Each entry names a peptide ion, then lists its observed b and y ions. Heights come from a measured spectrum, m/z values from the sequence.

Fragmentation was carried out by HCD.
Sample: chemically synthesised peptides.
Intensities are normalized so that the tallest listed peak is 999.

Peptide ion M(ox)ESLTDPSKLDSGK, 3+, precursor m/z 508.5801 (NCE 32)
* 416.232 / 999 <y8^2>
* 831.457 / 246 <y8>
* 291.166 / 221 <y3>
* 624.328 / 209 <y12^2>
* 524.269 / 173 <y10^2>
* 734.404 / 155 <y7>
* 519.277 / 142 <y5>
* 277.085 / 129 <b2>
* 473.746 / 112 <y9^2>
* 647.372 / 102 <y6>
* 406.193 / 92 <y4>
* 147.113 / 74 <y1>
* 580.812 / 73 <y11^2>
* 1047.532 / 71 <y10>
* 364.117 / 60 <b3>
* 946.484 / 59 <y9>
* 204.134 / 44 <y2>
* 688.849 / 43 <y13^2>
* 693.276 / 34 <b6>
* 324.190 / 23 <y6^2>
* 367.706 / 21 <y7^2>
* 477.201 / 13 <b4>
* 578.249 / 10 <b5>

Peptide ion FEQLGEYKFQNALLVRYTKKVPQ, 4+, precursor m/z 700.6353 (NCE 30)
* 244.129 / 999 <y2>
* 761.427 / 655 <y19^3>
* 799.121 / 347 <y20^3>
* 405.177 / 345 <b3>
* 277.118 / 341 <b2>
* 841.808 / 228 <y21^3>
* 147.076 / 189 <y1>
* 699.405 / 135 <y17^3>
* 885.155 / 129 <b22^3>
* 903.025 / 109 <y15^2>
* 765.462 / 79 <y13^2>
* 884.822 / 75 <y22^3>
* 672.922 / 75 <y11^2>
* 343.198 / 71 <y3>
* 645.051 / 66 <y16^3>
* 742.420 / 55 <y18^3>
* 1141.636 / 55 <y19^2>
* 518.261 / 53 <b4>
* 708.440 / 52 <y12^2>
* 829.491 / 51 <y14^2>
* 700.702 / 46 <b17^3>
* 616.380 / 40 <y10^2>
* 967.073 / 23 <y16^2>
* 559.838 / 16 <y9^2>
* 471.293 / 15 <y4>
* 852.804 / 14 <b21^3>
* 448.950 / 9 <y11^3>

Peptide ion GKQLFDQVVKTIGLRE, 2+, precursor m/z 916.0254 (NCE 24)
* 823.467 / 999 <y14^2>
* 842.499 / 928 <b15^2>
* 689.362 / 857 <b6>
* 1142.689 / 745 <y10>
* 474.267 / 619 <y4>
* 688.399 / 564 <y6>
* 1143.652 / 525 <b10>
* 816.494 / 511 <y7>
* 427.266 / 395 <b4>
* 1257.716 / 373 <y11>
* 759.438 / 372 <y13^2>
* 1404.785 / 362 <y12>
* 574.335 / 263 <b5>
* 1357.784 / 224 <b12>
* 587.351 / 214 <y5>
* 314.182 / 202 <b3>
* 1014.631 / 198 <y9>
* 1517.869 / 198 <y13>
* 887.515 / 168 <y15^2>
* 817.420 / 165 <b7>
* 304.162 / 149 <y2>
* 186.124 / 143 <b2>
* 148.060 / 131 <y1>

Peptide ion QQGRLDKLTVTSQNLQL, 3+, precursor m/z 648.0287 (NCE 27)
* 785.421 / 999 <b14^2>
* 132.102 / 570 <y1>
* 841.963 / 337 <b15^2>
* 728.399 / 302 <b13^2>
* 260.160 / 263 <y2>
* 905.992 / 159 <b16^2>
* 698.358 / 117 <b6>
* 664.370 / 104 <b12^2>
* 583.331 / 99 <b5>
* 570.330 / 51 <b10^2>
* 470.272 / 48 <b8^2>
* 257.124 / 45 <b2>

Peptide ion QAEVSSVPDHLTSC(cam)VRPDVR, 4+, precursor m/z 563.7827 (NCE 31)
* 776.388 / 999 <y13^2>
* 274.187 / 816 <y2>
* 517.928 / 736 <y13^3>
* 670.349 / 258 <y11^2>
* 608.972 / 196 <y16^3>
* 447.235 / 170 <y11^3>
* 601.819 / 157 <y10^2>
* 545.277 / 154 <y9^2>
* 727.862 / 95 <y12^2>
* 912.955 / 89 <y16^2>
* 200.103 / 81 <b2>
* 825.923 / 71 <y14^2>
* 550.951 / 63 <y14^3>
* 641.995 / 63 <y17^3>
* 175.119 / 58 <y1>
* 869.439 / 58 <y15^2>
* 329.146 / 56 <b3>
* 486.267 / 45 <y4>
* 579.962 / 37 <y15^3>
* 485.577 / 27 <y12^3>
* 494.753 / 25 <y8^2>
* 525.746 / 19 <b10^2>
* 901.467 / 17 <y7>